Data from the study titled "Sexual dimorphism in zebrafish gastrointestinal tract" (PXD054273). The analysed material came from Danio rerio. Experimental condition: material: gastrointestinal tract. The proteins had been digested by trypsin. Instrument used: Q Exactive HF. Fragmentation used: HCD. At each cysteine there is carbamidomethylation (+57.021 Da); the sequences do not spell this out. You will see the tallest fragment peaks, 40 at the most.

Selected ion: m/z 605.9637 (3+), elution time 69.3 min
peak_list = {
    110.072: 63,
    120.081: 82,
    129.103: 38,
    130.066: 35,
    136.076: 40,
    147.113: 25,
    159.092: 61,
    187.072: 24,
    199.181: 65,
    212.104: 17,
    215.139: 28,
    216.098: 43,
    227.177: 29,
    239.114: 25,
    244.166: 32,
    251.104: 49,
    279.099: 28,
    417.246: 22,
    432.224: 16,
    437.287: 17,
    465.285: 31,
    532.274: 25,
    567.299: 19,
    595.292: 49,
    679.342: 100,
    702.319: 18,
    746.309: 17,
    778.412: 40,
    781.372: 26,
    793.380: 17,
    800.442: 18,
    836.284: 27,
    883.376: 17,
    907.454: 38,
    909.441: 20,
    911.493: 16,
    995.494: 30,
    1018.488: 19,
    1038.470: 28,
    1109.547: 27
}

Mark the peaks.
y1 +K 147.113; y4 +NGV 417.246; y5 +D 532.274; y6 +F 679.342; y7 +V 778.412; y8 +E 907.454; b5 595.292; b6 +W 781.372; b8 +QE 1038.470; y1-H2O 129.103; y9-NH3 1018.488; b4-CH4SO 432.224; a5 567.299; imm(F) 120.081; imm(Y) 136.076; imm(W) 159.092

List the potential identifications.
KGYM[+15.9949]VWQEVFDNGVK 99%